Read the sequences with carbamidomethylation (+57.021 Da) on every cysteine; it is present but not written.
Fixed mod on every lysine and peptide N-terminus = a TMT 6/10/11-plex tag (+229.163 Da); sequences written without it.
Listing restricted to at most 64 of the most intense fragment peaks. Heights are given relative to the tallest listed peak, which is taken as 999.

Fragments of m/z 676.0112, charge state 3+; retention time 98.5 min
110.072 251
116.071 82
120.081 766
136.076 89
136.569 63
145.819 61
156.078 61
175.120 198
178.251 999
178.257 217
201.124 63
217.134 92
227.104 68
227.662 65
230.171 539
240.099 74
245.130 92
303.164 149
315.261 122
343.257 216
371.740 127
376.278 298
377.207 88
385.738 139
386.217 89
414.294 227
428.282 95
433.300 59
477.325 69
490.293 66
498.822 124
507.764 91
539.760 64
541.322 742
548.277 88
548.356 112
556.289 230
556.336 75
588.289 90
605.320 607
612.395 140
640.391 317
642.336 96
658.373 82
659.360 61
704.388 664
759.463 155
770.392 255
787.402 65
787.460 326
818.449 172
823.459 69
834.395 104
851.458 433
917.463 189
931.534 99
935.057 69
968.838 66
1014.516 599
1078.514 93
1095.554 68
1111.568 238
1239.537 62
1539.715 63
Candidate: M[+15.9949]IDVFPPFQQQQM[+15.9949]R [0.99]
Mods: oxidation on M1 and oxidation on M13
Elemental formula: C87[13C]4H141N22[15N]O25S2
Matched intensity: 57%
Backbone bonds with an ion: 8 of 13
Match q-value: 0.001
Neutral mass: 2025.012 Da
Residues whose order the peaks leave open: P7-F8, Q9-M13
Peaks accounted for:
ion	m/z
y1	175.120
y6	834.395
y8	1078.514
y8²⁺	539.760
y9²⁺	588.289
b1	377.207
b2	490.293
b3	605.320
b4	704.388
b5	851.458
y3-CH4SO	386.217
y5-CH4SO	642.336
y6-CH4SO	770.392
y7-CH4SO	917.463
y8-CH4SO	1014.516
y8-CH4SO²⁺	507.764
y9-CH4SO	1111.568
y9-CH4SO²⁺	556.289
b3-CH4SO	541.322
b4-CH4SO	640.391
b5-CH4SO	787.460
a5	823.459
immonium F	120.081
intact tag	230.171

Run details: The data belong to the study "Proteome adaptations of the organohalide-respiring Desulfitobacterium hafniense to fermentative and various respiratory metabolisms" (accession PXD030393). The biological material was derived from Desulfitobacterium hafniense DCB-2. Recorded for this sample: strain: DCB-2; material: cells; extract: OFF-Gel peptide fraction; fraction: 05. Digestion: trypsin. Peptides were fragmented with HCD and the spectra were recorded on Orbitrap Fusion Lumos.